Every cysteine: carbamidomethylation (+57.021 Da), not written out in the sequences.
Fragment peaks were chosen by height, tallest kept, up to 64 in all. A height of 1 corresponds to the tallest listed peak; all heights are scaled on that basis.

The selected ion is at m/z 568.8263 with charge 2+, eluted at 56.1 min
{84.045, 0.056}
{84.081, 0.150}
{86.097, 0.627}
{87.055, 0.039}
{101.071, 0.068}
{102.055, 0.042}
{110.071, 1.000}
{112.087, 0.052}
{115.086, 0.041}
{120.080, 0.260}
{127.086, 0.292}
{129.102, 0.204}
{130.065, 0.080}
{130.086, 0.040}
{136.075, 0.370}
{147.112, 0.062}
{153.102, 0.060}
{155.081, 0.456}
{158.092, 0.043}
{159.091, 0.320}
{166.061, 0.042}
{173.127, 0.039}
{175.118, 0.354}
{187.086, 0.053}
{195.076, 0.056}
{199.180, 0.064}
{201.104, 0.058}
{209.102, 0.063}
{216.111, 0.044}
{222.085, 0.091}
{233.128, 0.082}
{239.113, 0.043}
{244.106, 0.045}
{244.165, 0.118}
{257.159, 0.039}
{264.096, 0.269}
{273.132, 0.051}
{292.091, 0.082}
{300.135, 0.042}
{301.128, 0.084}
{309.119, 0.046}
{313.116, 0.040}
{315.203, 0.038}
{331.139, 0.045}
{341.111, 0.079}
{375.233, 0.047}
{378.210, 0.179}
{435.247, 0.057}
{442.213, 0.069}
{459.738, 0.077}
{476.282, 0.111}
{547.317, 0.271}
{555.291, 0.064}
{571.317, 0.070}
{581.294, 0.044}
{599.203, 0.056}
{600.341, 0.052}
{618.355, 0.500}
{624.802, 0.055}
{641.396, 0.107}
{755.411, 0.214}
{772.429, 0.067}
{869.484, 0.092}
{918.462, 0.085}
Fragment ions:
86.10,imm(L/I)
155.08,b2
127.09,a2
755.41,y8-NH3
129.10,y1-H2O
378.21,y8-NH3²⁺
84.08,imm(K-NH3)
244.17,y2
641.40,y7
869.48,y9
442.21,internal-PMAAA
772.43,y8
555.29,internal-PMAAAL
147.11,y1
435.25,y9²⁺
300.14,internal-PMA
130.09,y1-NH3
315.20,y3
Candidate sequences:
  GPLPMAAALAPK [99%]
Mods: none
Elemental formula: C52H89N13O13S
Theoretical neutral mass: 1135.6424 Da
Error: -3.8 ppm
Explained intensity: 34%
Bond coverage: 7 of 11
Taxon: Nitrospira moscoviensis

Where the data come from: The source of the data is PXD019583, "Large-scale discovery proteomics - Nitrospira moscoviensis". Source organism: Nitrospira moscoviensis. The sample: run type: fraction series; strain: M-1; genome: NZ_CP011801.1; material: cells; medium: NOB mineral salts medium with nitrite; setting: membrane bioreactor, steady state; extract: soluble protein fraction, high pH reversed-phase fractionated; fraction: high pH fraction 6. Digestion protease: trypsin. Spectrometer: Q Exactive.